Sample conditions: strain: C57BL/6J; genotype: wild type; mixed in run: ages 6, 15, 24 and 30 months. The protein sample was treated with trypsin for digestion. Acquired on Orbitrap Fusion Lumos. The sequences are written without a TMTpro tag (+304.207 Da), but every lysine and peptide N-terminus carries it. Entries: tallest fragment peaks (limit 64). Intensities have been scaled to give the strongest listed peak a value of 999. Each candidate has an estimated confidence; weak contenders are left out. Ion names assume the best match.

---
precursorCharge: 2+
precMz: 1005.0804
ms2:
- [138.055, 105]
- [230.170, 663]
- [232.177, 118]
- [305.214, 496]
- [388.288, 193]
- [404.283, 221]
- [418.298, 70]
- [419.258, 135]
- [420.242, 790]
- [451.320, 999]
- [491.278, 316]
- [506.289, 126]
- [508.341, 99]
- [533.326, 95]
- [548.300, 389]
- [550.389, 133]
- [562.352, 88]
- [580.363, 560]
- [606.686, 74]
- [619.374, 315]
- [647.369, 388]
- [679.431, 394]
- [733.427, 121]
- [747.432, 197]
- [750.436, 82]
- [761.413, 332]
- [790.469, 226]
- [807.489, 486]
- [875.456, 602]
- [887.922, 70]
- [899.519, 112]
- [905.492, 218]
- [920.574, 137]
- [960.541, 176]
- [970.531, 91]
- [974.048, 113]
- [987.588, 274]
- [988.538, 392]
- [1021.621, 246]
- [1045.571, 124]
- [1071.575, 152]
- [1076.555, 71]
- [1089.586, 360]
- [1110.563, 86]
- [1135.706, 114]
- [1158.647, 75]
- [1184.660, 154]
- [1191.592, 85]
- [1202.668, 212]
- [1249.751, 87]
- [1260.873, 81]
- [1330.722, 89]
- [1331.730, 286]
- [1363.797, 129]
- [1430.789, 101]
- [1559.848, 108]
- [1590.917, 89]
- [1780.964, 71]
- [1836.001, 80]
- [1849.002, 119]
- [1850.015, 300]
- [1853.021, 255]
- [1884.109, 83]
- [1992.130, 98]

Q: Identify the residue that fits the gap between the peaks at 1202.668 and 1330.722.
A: The observed gap, 128.054, agrees with the residue mass of glutamine (Q), 128.059.

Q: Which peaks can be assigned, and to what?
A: 305.21 [tag ion], 420.24 [b1+], 451.32 [y1+], 491.28 [b2+], 548.30 [b3+], 562.35 [y2-H2O+], 580.36 [y2+], 619.37 [a4+], 647.37 [b4+], 679.43 [y3+], 761.41 [b5+], 790.47 [y4-NH3+], 807.49 [y4+], 875.46 [b6+], 920.57 [y5+], 960.54 [a7+], 970.53 [b7-H2O+], 988.54 [b7+], 1021.62 [y6+], 1071.58 [b8-H2O+], 1089.59 [b8+], 1184.66 [b9-H2O+], 1202.67 [b9+], 1330.72 [b10+]

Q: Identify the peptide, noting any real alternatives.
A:
  DAGVNNLTIQVEK (confident, 99%)

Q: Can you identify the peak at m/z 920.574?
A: The annotation at m/z 920.574 is y5+, which stands for the last 5 residues (IQVEK), charge 1+.

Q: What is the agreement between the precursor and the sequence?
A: Since the calculated m/z is 1005.0798, the error works out to +0.6 ppm.

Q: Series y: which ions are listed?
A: y1, y2, y3, y4, y5 and y6.